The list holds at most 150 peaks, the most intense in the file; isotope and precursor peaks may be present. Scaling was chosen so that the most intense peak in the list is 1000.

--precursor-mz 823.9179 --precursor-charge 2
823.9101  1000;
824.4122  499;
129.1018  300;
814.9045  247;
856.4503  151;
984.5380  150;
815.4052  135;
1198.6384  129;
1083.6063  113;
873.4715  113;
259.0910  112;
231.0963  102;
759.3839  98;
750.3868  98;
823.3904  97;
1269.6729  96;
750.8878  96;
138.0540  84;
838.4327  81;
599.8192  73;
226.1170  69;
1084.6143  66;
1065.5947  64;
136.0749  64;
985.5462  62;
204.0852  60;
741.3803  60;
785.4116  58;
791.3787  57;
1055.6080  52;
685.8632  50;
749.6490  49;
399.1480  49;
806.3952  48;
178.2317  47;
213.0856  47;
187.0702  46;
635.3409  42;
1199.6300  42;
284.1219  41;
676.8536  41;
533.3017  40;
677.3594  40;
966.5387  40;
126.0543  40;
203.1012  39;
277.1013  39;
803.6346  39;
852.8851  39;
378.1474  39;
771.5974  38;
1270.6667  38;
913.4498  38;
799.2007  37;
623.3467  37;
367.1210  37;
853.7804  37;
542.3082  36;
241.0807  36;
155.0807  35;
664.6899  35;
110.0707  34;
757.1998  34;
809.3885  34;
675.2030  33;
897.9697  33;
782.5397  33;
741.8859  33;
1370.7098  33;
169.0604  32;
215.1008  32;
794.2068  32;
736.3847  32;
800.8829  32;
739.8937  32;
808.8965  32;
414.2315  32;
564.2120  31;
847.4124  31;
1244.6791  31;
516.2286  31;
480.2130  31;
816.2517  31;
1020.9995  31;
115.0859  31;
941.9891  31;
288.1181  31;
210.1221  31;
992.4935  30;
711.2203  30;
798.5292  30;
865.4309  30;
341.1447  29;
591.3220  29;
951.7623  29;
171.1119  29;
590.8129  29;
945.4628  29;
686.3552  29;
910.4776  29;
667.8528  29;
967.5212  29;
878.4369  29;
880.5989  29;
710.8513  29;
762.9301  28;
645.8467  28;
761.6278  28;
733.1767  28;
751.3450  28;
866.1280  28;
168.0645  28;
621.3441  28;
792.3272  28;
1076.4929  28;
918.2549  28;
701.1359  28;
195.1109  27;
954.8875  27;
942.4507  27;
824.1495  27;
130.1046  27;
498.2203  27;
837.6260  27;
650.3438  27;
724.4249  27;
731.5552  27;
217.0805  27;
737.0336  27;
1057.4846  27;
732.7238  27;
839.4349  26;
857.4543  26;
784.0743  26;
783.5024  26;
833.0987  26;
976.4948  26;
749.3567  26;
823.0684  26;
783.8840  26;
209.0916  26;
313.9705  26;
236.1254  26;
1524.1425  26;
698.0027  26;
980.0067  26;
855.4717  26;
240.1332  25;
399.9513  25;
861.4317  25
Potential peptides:
- EGSEIRLAKVDATEE | firm, 99%
Modified residues: none; Mass error: +3.2 ppm; Intensity explained: 56%; Protein: Protein disulfide-isomerase (P4HB, P07237); Protein's organism: Homo sapiens; Order taken from the database: S3-E4, R6-L7
Identified fragments: [(823.9101, "prec 2+"), (824.4122, "prec 2+ isotope"), (814.9045, "prec-H2O 2+"), (856.4503, "b(8)"), (984.5380, "b(9)"), (815.4052, "prec-H2O 2+ isotope"), (1198.6384, "b(11)"), (1083.6063, "b(10)"), (259.0910, "y(2)-H2O"), (231.0963, "TE internal"), (759.3839, "y(14) 2+"), (750.3868, "b(14) 2+"), (1269.6729, "b(12)"), (750.8878, "b(14) 2+ isotope"), (838.4327, "b(8)-H2O"), (599.8192, "b(11) 2+"), (1084.6143, "b(10) isotope"), (1065.5947, "b(10)-H2O"), (985.5462, "b(9) isotope"), (741.3803, "b(14)-H2O 2+"), (785.4116, "b(7)"), (791.3787, "y(7)"), (1055.6080, "a(10)"), (685.8632, "b(13) 2+"), (213.0856, "TE-H2O internal"), (187.0702, "b(2)"), (635.3409, "b(12) 2+"), (676.8536, "b(13)-H2O 2+"), (533.3017, "b(10)-H2O 2+"), (677.3594, "b(13)-H2O 2+ isotope"), (966.5387, "b(9)-H2O"), (203.1012, "TE-CO internal"), (277.1013, "y(2)"), (378.1474, "y(3)"), (1270.6667, "b(12) isotope"), (542.3082, "b(10) 2+"), (741.8859, "b(14)-H2O 2+ isotope"), (1370.7098, "b(13)"), (169.0604, "b(2)-H2O"), (215.1008, "VD internal"), (414.2315, "AKVD internal"), (564.2120, "y(5)"), (1244.6791, "y(11)"), (516.2286, "b(5)"), (288.1181, "DAT internal"), (590.8129, "b(11)-H2O 2+"), (967.5212, "b(9)-NH3"), (498.2203, "b(5)-H2O"), (217.0805, "SE internal"), (839.4349, "b(8)-H2O isotope"), (857.4543, "b(8) isotope")]

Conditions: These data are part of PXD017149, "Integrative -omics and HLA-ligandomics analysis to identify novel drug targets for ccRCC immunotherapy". The material is from Homo sapiens. The experiment did not involve protease digestion of the sample. Mass spectrometer LTQ Orbitrap, fragmentation HCD.